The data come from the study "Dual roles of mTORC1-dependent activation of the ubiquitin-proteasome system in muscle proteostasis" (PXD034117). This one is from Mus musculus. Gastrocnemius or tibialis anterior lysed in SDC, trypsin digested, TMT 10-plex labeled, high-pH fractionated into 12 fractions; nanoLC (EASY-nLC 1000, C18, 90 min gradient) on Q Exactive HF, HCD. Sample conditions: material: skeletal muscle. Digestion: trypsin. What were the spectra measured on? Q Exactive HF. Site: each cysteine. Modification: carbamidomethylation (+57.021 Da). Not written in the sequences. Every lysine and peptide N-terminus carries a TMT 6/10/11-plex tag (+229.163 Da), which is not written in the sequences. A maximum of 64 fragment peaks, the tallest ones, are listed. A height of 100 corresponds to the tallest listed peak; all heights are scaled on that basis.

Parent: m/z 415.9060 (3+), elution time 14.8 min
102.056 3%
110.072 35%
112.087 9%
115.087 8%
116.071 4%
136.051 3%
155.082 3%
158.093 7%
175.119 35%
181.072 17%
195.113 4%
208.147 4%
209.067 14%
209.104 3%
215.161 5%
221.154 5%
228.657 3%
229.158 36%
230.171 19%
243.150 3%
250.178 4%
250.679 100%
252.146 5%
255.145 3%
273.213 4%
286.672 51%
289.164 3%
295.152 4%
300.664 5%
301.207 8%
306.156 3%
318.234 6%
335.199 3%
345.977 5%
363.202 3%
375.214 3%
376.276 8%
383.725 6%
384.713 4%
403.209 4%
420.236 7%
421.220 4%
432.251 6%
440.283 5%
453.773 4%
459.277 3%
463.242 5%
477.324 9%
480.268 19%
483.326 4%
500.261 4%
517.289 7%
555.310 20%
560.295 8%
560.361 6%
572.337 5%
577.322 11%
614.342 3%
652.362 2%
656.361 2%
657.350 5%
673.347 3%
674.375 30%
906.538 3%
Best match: ARDPPPAHR (99%)
Modifications: only the fixed ones
Theoretical neutral mass: 1244.6941 Da
Precursor error: +1.7 ppm
Matched intensity: 57%
Backbone bonds with an ion: 7 of 8
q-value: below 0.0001
Protein's organism: Mus musculus
Interpreted peaks:
| m/z | ion |
|---|---|
| 286.672 | b(3)^2+ |
| 229.158 | b(2)^2+ |
| 110.072 | imm H |
| 175.119 | y(1) |
| 674.375 | y(6) |
| 555.310 | b(3)-NH3 |
| 230.171 | tag ion |
| 480.268 | y(4) |
| 577.322 | y(5) |
| 112.087 | imm R-NH3 |
| 301.207 | b(1) |
| 560.295 | y(5)-NH3 |
| 158.093 | y(1)-NH3 |
| 383.725 | b(5)^2+ |
| 432.251 | b(6)^2+ |
| 657.350 | y(6)-NH3 |
| 440.283 | b(2)-NH3 |
| 463.242 | y(4)-NH3 |
| 572.337 | b(3) |
| 295.152 | y(2)-NH3 |
| 500.261 | int PPPAH |
| 403.209 | int PPAH |
| 273.213 | a(1) |
| 195.113 | int PP |
| 289.164 | y(5)^2+ |
| 209.104 | int AH |
| 363.202 | int PPPA |
| 335.199 | b(4)^2+ |
| 375.214 | b(5)-NH3^2+ |
| 306.156 | int PAH |
| 652.362 | b(4)-NH3 |